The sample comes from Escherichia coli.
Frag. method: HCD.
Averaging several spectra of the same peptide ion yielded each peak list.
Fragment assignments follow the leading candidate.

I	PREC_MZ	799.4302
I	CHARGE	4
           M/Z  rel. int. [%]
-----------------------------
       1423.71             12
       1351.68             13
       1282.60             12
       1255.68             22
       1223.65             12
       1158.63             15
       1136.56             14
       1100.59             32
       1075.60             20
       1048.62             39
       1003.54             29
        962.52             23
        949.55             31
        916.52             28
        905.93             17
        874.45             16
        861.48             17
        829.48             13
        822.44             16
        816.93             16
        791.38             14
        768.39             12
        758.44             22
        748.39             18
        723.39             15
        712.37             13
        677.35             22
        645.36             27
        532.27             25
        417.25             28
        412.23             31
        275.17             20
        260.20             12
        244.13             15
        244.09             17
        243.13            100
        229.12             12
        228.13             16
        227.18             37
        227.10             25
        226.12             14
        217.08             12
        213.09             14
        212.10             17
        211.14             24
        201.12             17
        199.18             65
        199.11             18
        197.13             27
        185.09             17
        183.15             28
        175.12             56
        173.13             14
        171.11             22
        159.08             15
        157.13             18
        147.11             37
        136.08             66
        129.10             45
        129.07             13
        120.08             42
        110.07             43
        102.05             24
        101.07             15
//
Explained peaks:
- 147.11: y1+
- 275.17: y3+
- 412.23: y4+
- 677.35: y6+
- 748.39: y7+
- 861.48: y8+
- 962.52: y9+
- 1075.60: y10+
- 1351.68: y12+
- 816.93: y15++
- 227.18: b2+
- 949.55: b9+
- 1048.62: b10+
- 129.10: y1-H2O+
- 201.12: y2-NH3+
- 1158.63: b22-H2O++
- 199.18: a2+
- 101.07: immonium Q
- 102.05: immonium E
- 110.07: immonium H
Putative peptide: LLAITHVSNVLGTENPLAEM[Oxidation]ITLAHQHGAK
Certainty: 0.90
Mods: oxidation on M20; Chemical formula: C140H232N40O43S; Cleavages seen: 13 of 29; Stretches of unproven order: A3-N9, L11-N15, P16-A18, E19-M20, H25-Q26, G28-A29